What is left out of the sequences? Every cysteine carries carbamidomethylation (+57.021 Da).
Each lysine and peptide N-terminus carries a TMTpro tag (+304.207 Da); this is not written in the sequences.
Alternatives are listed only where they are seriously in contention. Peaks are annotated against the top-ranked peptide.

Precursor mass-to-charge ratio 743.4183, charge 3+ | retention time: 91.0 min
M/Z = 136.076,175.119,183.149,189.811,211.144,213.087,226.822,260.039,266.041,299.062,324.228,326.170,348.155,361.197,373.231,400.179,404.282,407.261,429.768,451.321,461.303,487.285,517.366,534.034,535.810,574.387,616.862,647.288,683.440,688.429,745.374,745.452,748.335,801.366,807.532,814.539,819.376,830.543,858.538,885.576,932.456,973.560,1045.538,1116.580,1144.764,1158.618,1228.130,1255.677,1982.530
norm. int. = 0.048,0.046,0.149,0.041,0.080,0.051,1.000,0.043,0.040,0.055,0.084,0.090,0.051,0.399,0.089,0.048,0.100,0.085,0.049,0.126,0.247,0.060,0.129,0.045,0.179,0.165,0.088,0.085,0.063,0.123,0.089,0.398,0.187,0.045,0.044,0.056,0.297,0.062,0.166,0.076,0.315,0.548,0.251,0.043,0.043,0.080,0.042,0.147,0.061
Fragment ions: 175.119 (y1 +R) | 361.197 (y2 +W) | 647.288 (y5 +GND) | 748.335 (y6 +T) | 819.376 (y7 +A) | 932.456 (y8 +I) | 1045.538 (y9 +L) | 1158.618 (y10 +I) | 1255.677 (y11 +P) | 461.303 (b2 +GV) | 574.387 (b3 +L) | 688.429 (b4 +N) | 745.452 (b5 +G) | 858.538 (b6 +I) | 973.560 (b7 +D) | 801.366 (y7-H2O) | 830.543 (a6) | 183.149 (int PI-CO) | 211.144 (int PI) | 213.087 (int DP) | 324.228 (int PIL) | 326.170 (int IDP) | 400.179 (int NGID)
Potential peptides:
1) GVLNGIDPILIATGNDWR | 0.99
PTMs: only the fixed ones; Elemental formula: C94[13C]7H163N25[15N]2O29; Mass error: +2.0 ppm; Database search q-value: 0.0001; Source protein: 3-hydroxy-3-methylglutaryl coenzyme A reductase (Bd1627, Q6MMK1); Organism: Bdellovibrio bacteriovorus; Residues the ladder does not order: G1-V2, G14-D16

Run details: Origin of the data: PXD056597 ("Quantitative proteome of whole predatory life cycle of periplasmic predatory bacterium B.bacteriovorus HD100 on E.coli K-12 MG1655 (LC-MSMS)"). Origin (species): Bdellovibrio bacteriovorus HD100. Experimental condition: strain: HD100 and K-12 MG1655; material: cell pellet; genotype: wild type; medium: Ca/HEPES buffer. Enzyme: trypsin. Spectrometer: Orbitrap Fusion Lumos.